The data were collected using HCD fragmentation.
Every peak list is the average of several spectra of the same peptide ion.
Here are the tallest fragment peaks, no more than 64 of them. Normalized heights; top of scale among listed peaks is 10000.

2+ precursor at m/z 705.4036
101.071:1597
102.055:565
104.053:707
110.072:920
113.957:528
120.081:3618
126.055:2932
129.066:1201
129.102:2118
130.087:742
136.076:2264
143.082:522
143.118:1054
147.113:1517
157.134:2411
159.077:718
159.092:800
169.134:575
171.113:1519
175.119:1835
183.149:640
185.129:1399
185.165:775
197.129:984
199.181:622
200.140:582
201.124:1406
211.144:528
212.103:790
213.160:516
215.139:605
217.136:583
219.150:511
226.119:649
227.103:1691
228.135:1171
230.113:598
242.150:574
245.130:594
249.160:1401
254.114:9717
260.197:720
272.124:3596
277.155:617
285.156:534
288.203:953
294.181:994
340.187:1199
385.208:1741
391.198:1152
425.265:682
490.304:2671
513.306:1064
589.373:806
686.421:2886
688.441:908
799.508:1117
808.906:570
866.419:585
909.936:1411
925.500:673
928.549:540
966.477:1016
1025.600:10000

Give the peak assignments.
- y1, 175.119
- y5, 589.373
- y6, 686.421
- y7, 799.508
- y8, 928.549
- y9, 1025.600
- y9^2+, 513.306
- b2, 272.124
- b3, 385.208
- b2-18, 254.114
- internal LPE, 340.187
- imm(Q), 101.071
- imm(E), 102.055

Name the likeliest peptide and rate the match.
[Acetyl]-TQLPELPLTLSR
Probability correct: 0.99
Alternative assignments: n/a

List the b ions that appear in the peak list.
b2 and b3.

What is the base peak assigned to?
The ion y9 gives the peak at m/z 1025.600; it corresponds to the last 9 residues (PELPLTLSR), charge 1+.